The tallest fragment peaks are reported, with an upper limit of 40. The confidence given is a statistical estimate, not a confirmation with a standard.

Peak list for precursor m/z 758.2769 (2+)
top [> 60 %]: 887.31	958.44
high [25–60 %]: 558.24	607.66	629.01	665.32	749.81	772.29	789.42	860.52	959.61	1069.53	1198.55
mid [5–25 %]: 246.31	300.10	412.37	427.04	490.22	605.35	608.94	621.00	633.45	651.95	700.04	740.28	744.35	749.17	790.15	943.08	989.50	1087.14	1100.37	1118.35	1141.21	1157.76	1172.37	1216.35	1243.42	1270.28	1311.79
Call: GEIEEADS[+79.9663]DDEAR
Confidence in the match: very strong
Modified residues: phosphorylation on S8 | Molecular formula: C55H87N16O32P | Error: -1.2 ppm | Bond coverage: 10 of 12 | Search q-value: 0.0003 | Stretches of unproven order: G1-E2, A12-R13
Annotated peaks:
  958.44 y8
  887.31 y7
  789.42 y7-H3PO4
  665.32 y11^2+
  959.61 y8 isotope
  860.52 y8-H3PO4
  558.24 b5
  772.29 y6
  490.22 y4
  744.35 b7
  605.35 y5
  1087.14 y9
  246.31 y2
  300.10 b3
  749.17 precursor-H2O^2+
  1243.42 b12-H3PO4
  989.50 y9-H3PO4
  608.94 y10^2+
  1141.21 b10
  1216.35 y10
  1172.37 b11-H3PO4
  1118.35 y10-H3PO4
  1270.28 b11

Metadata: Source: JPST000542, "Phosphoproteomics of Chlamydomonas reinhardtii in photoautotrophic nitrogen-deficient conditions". The study asks which phosphorylation events depend on the kinase TAR1 in Chlamydomonas reinhardtii under photoautotrophic nitrogen-deficient conditions with air containing 5% CO2. Wild type, the tar1-1 mutant and a third line (C1, probably a complemented line) were sampled at 0, 0.5 and 6 h, with four replicates each, for phosphoproteomics. Digestion enzyme: trypsin. Tandem mass spectra were obtained on LTQ Orbitrap. Fragment m/z values are accurate only to about 0.5.